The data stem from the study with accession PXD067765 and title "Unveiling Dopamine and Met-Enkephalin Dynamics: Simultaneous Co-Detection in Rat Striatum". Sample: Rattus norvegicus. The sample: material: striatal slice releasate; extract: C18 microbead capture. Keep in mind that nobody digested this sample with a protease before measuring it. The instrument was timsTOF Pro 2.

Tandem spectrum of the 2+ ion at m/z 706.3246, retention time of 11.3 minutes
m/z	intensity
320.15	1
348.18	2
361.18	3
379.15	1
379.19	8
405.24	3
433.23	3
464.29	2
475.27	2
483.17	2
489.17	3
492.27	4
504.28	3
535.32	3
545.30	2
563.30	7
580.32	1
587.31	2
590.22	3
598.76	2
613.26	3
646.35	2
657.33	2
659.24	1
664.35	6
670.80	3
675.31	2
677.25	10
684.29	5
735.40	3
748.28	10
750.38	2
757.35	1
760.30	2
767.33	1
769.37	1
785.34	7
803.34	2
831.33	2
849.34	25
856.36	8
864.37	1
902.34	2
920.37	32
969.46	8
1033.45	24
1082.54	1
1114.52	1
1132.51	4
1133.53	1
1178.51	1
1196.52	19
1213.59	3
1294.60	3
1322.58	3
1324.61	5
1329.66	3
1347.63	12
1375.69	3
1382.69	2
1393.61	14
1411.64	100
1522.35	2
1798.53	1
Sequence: SKYLATASTM[Oxidation]DHA
Est. probability: 99%
Formula: C59H94N16O22S
Precursor mass error: -7.3 ppm
Explained intensity: 81%
Bonds covered: 10 of 12
Precursor neutral mass: 1410.635 Da
Peaks accounted for: 348.18 -> internal YLA; 361.18 -> b(3)-H2O; 379.19 -> b(3); 405.24 -> internal KYL; 464.29 -> a(4); 489.17 -> y(4); 492.27 -> b(4); 535.32 -> a(5); 545.30 -> b(5)-H2O; 563.30 -> b(5); 590.22 -> y(5); 598.76 -> y(11)^2; 613.26 -> y(6)-CH4SO; 646.35 -> b(6)-H2O; 659.24 -> y(6)-H2O; 664.35 -> b(6); 677.25 -> y(6); 684.29 -> y(7)-CH4SO; 735.40 -> b(7); 748.28 -> y(7); 785.34 -> y(8)-CH4SO; 831.33 -> y(8)-H2O; 849.34 -> y(8); 856.36 -> y(9)-CH4SO; 902.34 -> y(9)-H2O; 920.37 -> y(9); 969.46 -> y(10)-CH4SO; 1033.45 -> y(10); 1132.51 -> y(11)-CH4SO; 1133.53 -> y(11)-CH4SO M+1; 1178.51 -> y(11)-H2O; 1196.52 -> y(11); 1294.60 -> a(12); 1322.58 -> b(12); 1324.61 -> y(12); 1411.64 -> p